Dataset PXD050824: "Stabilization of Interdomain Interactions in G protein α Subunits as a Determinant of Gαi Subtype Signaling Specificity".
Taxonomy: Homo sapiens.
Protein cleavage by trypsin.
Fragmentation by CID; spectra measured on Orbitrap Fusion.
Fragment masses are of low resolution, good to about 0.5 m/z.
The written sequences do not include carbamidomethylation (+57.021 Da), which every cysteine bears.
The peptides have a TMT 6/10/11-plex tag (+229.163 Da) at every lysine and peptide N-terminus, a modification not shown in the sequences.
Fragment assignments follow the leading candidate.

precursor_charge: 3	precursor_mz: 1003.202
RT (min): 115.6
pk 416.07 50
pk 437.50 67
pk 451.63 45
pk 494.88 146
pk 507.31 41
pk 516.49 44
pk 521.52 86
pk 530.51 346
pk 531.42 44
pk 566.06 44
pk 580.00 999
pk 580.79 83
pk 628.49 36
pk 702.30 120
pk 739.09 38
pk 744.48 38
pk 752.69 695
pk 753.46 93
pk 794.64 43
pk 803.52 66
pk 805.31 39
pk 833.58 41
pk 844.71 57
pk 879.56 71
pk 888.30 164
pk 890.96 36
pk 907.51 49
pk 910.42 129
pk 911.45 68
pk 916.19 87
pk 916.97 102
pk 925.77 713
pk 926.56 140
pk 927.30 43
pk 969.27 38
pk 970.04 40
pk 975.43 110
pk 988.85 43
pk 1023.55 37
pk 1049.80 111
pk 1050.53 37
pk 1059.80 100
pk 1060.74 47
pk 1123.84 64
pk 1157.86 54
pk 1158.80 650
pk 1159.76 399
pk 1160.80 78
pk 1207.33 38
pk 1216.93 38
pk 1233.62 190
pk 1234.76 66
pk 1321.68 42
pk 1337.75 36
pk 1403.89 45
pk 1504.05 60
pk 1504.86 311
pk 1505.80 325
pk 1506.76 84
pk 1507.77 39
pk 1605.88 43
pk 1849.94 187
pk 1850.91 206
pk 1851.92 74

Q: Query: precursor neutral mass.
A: A neutral mass of 3006.584 Da follows from (m/z − 1.00728) × 3.

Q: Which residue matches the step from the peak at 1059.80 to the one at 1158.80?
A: Gap: 99.00 | Match: valine (V) | Residue mass: 99.07

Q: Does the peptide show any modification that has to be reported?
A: None to report.

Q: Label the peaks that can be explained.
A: 580.00 -> b8(2+) | 925.77 -> y17(2+) | 752.69 -> b11(2+) or y14(2+) | 1158.80 -> b8 | 1159.76 -> b8 iso1 | 530.51 -> b7(2+) | 1505.80 -> y14 iso1 | 1504.86 -> y14 | 1850.91 -> y17 iso1 | 1233.62 -> y11 | 1849.94 -> y17 | 888.30 -> b14(2+) | 494.88 -> b6(2+) | 910.42 -> y8 | 702.30 -> b10(2+) | 1049.80 -> b17(2+) | 975.43 -> y18(2+) | 1059.80 -> b7 | 521.52 -> b7-H2O(2+) | 911.45 -> y8 iso1 | 1234.76 -> y11 iso1 | 803.52 -> y15(2+) | 1504.05 -> b11 | 844.71 -> b13(2+) | 416.07 -> b4(2+) | 1060.74 -> b7 iso1 | 1605.88 -> y15 | 805.31 -> y7-H2O | 1216.93 -> b20(2+) | 1023.55 -> y9 | 628.49 -> b9(2+)

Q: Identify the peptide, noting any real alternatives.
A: KGVSASAVPFTPSSPLLSCSQEGSR
P(correct): 99%

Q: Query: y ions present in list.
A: y8, y9, y11, y14, y15, y17 and y18.